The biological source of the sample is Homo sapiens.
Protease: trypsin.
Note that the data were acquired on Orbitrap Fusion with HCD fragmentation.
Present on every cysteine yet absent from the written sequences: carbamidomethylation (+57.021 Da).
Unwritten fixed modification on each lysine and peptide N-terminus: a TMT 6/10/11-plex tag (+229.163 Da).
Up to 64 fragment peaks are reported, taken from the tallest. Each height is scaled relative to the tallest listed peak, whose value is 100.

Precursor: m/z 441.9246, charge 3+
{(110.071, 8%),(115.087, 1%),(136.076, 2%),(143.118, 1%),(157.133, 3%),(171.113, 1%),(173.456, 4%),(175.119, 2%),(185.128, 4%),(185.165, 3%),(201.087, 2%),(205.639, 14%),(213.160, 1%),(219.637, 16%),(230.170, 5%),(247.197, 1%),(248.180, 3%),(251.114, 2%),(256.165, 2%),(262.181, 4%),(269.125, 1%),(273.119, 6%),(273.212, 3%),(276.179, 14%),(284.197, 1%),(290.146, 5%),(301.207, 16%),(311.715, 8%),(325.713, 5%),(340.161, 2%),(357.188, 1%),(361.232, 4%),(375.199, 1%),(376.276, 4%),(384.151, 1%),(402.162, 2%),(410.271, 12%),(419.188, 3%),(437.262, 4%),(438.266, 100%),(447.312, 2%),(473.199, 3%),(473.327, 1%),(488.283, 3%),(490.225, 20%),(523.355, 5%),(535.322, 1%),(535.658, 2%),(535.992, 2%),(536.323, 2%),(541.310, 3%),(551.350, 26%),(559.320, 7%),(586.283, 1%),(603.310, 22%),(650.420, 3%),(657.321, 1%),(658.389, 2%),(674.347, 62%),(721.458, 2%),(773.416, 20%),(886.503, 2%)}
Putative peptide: AHLVALAERD (99%)
Mods: only the fixed ones; Molecular formula: C55[13C]4H99N16[15N]O17; Calculated monoisotopic mass: 1322.7509 Da; Precursor error: +0.8 ppm; Bonds covered: 8 of 9; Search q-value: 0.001; Protein match: Proteasome subunit alpha type-6 (PSMA6, P60900); Specificity: one end was not made by the enzyme; Order not fixed by the main ion series: R9-D10
Fragment assignments: 438.266 -> b2; 674.347 -> y6; 551.350 -> b3; 603.310 -> y5; 490.225 -> y4; 773.416 -> y7; 219.637 -> b2²⁺; 301.207 -> b1; 276.179 -> b3²⁺; 410.271 -> a2; 110.071 -> immonium H; 273.119 -> y2-NH3; 290.146 -> y2; 325.713 -> b4²⁺; 230.170 -> cleaved tag; 523.355 -> a3; 361.232 -> b5²⁺; 185.128 -> internal-AL; 419.188 -> y3; 185.165 -> internal-LV-CO; 273.212 -> a1; 650.420 -> b4; 157.133 -> internal-AL-CO; 473.199 -> y4-NH3; 402.162 -> y3-NH3; 256.165 -> internal-ALA; 201.087 -> internal-AE; 721.458 -> b5; 886.503 -> y8; 657.321 -> y6-NH3; 171.113 -> internal-VA; 143.118 -> internal-VA-CO; 284.197 -> internal-LVA; 213.160 -> internal-LV; 357.188 -> internal-AER; 586.283 -> y5-NH3